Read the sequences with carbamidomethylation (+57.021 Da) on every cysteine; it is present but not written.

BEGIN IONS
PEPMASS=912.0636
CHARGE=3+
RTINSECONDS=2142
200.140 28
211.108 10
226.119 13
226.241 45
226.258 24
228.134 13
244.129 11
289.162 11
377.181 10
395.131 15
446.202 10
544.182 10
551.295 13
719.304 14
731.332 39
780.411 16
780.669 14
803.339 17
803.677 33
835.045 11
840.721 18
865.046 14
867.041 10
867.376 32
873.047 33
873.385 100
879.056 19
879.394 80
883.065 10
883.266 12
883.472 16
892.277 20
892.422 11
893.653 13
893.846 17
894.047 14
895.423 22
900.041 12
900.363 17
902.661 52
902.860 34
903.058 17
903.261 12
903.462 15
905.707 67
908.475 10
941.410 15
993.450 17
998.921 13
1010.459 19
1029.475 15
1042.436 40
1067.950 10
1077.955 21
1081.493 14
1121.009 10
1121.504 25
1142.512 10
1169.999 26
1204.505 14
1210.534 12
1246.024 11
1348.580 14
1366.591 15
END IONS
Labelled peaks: [(226.119, "b2-H2O"), (244.129, "b2"), (289.162, "y2"), (377.181, "internal YVN"), (551.295, "y4"), (719.304, "b12++"), (879.394, "prec-H3PO4+++"), (895.423, "y7"), (1010.459, "y8"), (1067.950, "y18++"), (1081.493, "y9"), (1142.512, "b10"), (1210.534, "y10"), (1246.024, "y21++"), (1366.591, "y12-H3PO4")]
Likeliest peptide: DKNNQGELNEKS(+79.97)SEADDTQYVNR (0.60) / DKNNQGELNEKSS(+79.97)EADDTQYVNR (0.35)
The doubt is over which residue is modified.

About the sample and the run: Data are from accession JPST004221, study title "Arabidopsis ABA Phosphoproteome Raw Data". The sample material stems from Arabidopsis thaliana. Experimental condition: strain: Col-0; genotype: wild type; material: shoot; treatment: abscisic acid (ABA); dose: 50 µM; time: 90 min; extract: phosphopeptide enrichment (HAMMOC). Protein cleavage by trypsin. The peptide ions were fragmented by HCD; the mass spectrometer was Q Exactive.